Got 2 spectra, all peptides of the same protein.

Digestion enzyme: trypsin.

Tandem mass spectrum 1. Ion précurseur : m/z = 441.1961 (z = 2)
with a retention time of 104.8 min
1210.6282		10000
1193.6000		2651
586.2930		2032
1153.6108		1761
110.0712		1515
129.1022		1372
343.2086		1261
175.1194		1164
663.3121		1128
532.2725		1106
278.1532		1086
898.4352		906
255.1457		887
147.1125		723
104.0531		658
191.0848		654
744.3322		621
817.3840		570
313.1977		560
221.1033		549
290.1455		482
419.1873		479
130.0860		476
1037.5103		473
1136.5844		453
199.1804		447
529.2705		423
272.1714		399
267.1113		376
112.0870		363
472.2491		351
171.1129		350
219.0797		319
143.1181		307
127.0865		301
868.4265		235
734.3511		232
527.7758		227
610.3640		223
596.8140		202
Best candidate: M[Oxidation]AMIEDR [secure, 99%]
Fragment ions: 104.0531: M immonium; 112.0870: R-NH3 immonium; 175.1194: y1; 191.0848: a2; 219.0797: b2; 290.1455: y2; 419.1873: y3; 532.2725: y4; 663.3121: y5; 734.3511: y6

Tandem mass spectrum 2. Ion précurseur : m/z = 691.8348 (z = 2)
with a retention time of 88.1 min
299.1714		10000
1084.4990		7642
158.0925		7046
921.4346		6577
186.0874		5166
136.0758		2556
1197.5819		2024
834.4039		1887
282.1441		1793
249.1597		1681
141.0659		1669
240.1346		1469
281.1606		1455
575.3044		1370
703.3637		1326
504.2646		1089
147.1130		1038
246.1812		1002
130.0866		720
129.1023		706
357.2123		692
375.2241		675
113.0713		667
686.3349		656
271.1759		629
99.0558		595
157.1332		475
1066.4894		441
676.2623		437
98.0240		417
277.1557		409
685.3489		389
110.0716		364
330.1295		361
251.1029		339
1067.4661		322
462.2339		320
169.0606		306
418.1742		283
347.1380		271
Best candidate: NALYSMQAEEVK [secure, 99%]
Fragment ions: 129.1023: y1-H2O; 130.0866: y1-NH3; 136.0758: Y immonium; 147.1130: y1; 158.0925: a2; 169.0606: b2-NH3; 186.0874: b2; 246.1812: y2; 249.1597: int LY-CO; 251.1029: int YS; 271.1759: a3; 277.1557: int LY; 281.1606: b3-H2O; 282.1441: b3-NH3; 299.1714: b3; 330.1295: int AEE; 347.1380: int SMQ; 357.2123: y3-H2O; 375.2241: y3; 418.1742: int SMQA; 462.2339: b4; 504.2646: y4; 575.3044: y5; 685.3489: y6-H2O; 686.3349: y6-NH3; 703.3637: y6; 834.4039: y7; 921.4346: y8; 1066.4894: y9-H2O; 1067.4661: y9-NH3; 1084.4990: y9; 1197.5819: y10

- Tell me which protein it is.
  Trigger factor (tig, P56420, Helicobacter pylori).

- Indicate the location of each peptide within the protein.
  NALYSMQAEEVK (324-335), MAMIEDR (414-420).

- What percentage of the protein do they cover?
  19 out of 451 residues (4%).